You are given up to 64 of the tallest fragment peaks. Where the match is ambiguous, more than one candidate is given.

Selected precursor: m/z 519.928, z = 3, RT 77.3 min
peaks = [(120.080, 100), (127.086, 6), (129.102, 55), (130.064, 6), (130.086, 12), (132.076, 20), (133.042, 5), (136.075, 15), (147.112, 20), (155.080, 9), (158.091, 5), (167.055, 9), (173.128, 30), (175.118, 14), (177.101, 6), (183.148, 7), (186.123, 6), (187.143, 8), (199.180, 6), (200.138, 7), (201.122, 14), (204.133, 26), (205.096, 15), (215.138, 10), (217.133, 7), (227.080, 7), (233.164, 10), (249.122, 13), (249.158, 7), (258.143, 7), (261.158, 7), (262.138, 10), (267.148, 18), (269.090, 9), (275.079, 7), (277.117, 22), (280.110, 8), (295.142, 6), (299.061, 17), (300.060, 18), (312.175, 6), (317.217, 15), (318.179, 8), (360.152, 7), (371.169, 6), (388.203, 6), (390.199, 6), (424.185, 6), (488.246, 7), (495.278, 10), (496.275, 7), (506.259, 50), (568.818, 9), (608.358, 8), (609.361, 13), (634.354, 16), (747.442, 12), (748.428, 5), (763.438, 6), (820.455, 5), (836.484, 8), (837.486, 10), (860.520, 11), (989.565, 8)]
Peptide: NC(cam)FFEIIKPFDK [0.99]
PTMs: carbamidomethylation on C2
Elemental formula: C74H108N16O19S
From protein: SURP and G-patch domain-containing protein 2 (Sugp2, Q8CH09)
Residues: 406-417
Fragment assignments:
ion	m/z
imm(F)	120.080
y_1-18	129.102
y_1-17	130.086
imm(C(cam))	133.042
y_1	147.112
y_2	262.138
b_2	275.079
internal PFD	360.152
internal FEI	390.199
internal FFE	424.185
y_4-18	488.246
y_4	506.259
y_9^2	568.818
y_5	634.354
y_6	747.442
y_7	860.520
y_8	989.565

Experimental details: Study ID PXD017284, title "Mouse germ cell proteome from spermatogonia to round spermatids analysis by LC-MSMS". Organism: Mus musculus. Recorded for this sample: material: male germ cells; fraction: fraction 5. Cleaved with trypsin. For these measurements the instrument was Q Exactive HF and fragmentation was done by HCD.